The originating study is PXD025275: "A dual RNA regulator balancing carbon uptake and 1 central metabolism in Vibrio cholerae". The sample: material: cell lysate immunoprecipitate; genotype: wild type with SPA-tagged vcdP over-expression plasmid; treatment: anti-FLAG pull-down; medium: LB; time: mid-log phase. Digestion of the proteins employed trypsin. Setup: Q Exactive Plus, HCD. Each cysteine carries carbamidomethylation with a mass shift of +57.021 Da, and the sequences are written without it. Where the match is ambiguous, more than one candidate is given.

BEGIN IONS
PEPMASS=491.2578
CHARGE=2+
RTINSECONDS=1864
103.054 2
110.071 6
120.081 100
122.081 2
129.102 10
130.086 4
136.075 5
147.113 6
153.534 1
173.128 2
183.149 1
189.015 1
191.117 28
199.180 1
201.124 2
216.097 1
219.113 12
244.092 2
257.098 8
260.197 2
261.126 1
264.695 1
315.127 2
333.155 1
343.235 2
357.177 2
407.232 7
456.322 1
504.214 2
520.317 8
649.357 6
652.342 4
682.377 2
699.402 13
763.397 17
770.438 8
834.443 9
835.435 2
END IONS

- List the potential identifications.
  1. FANEIM(ox)LK 99%

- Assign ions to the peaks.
  y1 at 147.113, y2 at 260.197, y3 at 407.232, y4 at 520.317, y5 at 649.357, y6 at 763.397, y7 at 834.443, b2 at 219.113, b3 at 333.155, y1-H2O at 129.102, y1-NH3 at 130.086, y3-CH4SO at 343.235, y6-CH4SO at 699.402, y7-CH4SO at 770.438, a2 at 191.117, NE-CO internal at 216.097, NE internal at 244.092, IM(ox) internal at 261.126, ANE internal at 315.127, NEI internal at 357.177, NEIM(ox) internal at 504.214, immonium F at 120.081

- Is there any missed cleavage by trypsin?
  No.

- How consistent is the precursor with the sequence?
  Computed m/z 491.2573, giving +1.0 ppm error.

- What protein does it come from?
  Acyl protein synthase/acyl-CoA reductase RfbN (VC_0251, Q9KV99), residues 781 to 788.